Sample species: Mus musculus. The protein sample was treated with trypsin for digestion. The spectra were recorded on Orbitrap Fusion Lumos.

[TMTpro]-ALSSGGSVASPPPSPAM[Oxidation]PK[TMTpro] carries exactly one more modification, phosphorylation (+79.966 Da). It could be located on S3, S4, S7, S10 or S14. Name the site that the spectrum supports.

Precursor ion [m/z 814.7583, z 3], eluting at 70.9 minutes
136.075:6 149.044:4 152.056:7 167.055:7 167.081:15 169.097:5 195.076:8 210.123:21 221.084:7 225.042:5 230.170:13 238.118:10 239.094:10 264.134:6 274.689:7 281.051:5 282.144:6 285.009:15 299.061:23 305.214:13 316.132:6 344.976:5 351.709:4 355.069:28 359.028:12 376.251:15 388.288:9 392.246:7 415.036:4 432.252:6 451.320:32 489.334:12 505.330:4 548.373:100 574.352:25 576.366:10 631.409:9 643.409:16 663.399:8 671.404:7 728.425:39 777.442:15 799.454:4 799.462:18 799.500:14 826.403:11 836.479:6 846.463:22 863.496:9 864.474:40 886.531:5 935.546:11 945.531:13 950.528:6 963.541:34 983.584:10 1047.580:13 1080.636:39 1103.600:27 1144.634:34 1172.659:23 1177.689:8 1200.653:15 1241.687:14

The site of modification is S10; the peptide is [TMTpro]-ALSSGGSVAS[Phospho]PPPSPAM[Oxidation]PK[TMTpro]. S10, not S7, is consistent with b7 at 864.474 and b8 at 963.541. y7 at 1047.580, y8 at 1144.634 and y9 at 1241.687 can be explained by S10 but not by S14. Evidence: b6 at 777.442, b7 at 864.474 and b8 at 963.541. Fits S10. Does not fit S4.

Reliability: 0.99
Fragment matches:
y2	548.373
b7	864.474
y8-CH4SO	1080.636
y8	1144.634
b8	963.541
y1	451.320
b10-H3PO4	1103.600
b7-H2O	846.463
b1	376.251
b11-H3PO4	1200.653
b6	777.442
y5-CH4SO	799.500
y9	1241.687
b8-H2O	945.531
whole tag	305.214
y7	1047.580
b2	489.334
a8	935.546
b3	576.366
y7-CH4SO	983.584
y3-CH4SO	631.409
y5	863.496
y9-CH4SO	1177.689
b4	663.399
y2 2+	274.689
y5 2+	432.252
internal PAM[Oxidation]	316.132
internal PPS-H2O	264.134
internal PPS	282.144
y6	950.528
a7	836.479
internal PA	169.097
y6-CH4SO	886.531